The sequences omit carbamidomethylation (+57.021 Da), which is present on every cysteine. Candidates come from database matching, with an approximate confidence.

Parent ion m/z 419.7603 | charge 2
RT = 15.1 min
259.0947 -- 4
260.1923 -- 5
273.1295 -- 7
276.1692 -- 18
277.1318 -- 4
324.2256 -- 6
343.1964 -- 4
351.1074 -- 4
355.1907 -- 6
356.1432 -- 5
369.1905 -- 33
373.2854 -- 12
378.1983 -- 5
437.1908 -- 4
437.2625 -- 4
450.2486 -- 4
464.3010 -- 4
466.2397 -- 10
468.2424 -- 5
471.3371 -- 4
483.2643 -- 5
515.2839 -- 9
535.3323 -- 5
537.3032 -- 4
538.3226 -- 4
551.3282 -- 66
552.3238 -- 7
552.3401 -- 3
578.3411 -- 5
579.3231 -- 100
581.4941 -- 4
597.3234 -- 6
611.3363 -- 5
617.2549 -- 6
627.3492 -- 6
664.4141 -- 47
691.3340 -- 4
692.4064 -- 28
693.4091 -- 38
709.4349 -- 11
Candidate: not identified

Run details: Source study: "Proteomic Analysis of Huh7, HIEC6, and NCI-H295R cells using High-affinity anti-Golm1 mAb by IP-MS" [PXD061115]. The sample derives from Homo sapiens. Sample conditions: strain: NCI-H295R; treatment: anti-Golm1 (GP73) antibody pull-down; extract: immunoprecipitation. Digestion enzyme: trypsin. Instrument: Bruker Daltonics timsTOF series.